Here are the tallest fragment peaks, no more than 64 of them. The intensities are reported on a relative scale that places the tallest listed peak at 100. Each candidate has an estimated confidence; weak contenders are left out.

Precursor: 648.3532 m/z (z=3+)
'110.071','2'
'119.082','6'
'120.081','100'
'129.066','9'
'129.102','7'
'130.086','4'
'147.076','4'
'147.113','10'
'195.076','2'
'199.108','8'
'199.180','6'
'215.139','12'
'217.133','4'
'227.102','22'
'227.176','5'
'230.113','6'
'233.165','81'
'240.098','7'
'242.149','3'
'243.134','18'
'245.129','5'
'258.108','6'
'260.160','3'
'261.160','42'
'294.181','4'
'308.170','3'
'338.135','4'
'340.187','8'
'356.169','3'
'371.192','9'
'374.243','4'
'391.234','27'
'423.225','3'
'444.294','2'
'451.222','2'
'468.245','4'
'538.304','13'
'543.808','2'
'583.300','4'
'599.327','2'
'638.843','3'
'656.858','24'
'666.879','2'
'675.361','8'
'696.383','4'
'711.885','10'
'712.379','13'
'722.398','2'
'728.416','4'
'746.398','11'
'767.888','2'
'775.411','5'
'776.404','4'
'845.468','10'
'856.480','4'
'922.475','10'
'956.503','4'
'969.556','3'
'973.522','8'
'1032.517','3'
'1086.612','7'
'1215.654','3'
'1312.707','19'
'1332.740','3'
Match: FLLEQPEIQVAHFPFK - 99%
PTMs: none; Calculated mass: 1942.0353 Da; Mass error: +1.3 ppm; Bond coverage: 13 of 15; Organism: Homo sapiens; Residues whose order the peaks leave open: F1-L2, E4-Q5
Fragment assignments:
imm H	110.071
imm F	120.081
y(1)-H2O	129.102
y(1)-NH3	130.086
y(1)	147.113
int PE-CO	199.108
int LL-CO	199.180
int LE-CO	215.139
int FP-CO	217.133
int PE	227.102
int LL	227.176
int EQ-CO	230.113
a(2)	233.165
int EQ-H2O	240.098
int IQ	242.149
int LE	243.134
int FP	245.129
int EQ	258.108
b(2)	261.160
y(2)	294.181
int VAH	308.170
int PEI	340.187
int AHF	356.169
int LEQ	371.192
b(3)	374.243
y(3)	391.234
int LEQP	468.245
y(4)	538.304
y(9)++	543.808
y(10)-H2O++	599.327
y(11)++	656.858
y(5)	675.361
y(12)-H2O++	711.885
y(12)-NH3++	712.379
y(6)	746.398
y(13)-H2O++	776.404
y(7)	845.468
y(8)-NH3	956.503
y(8)	973.522
y(9)	1086.612
y(10)	1215.654
y(11)	1312.707

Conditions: This one is from Homo sapiens. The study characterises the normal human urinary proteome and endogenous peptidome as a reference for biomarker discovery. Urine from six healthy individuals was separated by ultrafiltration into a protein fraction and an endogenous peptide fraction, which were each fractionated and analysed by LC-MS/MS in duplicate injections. Fragmentation: HCD.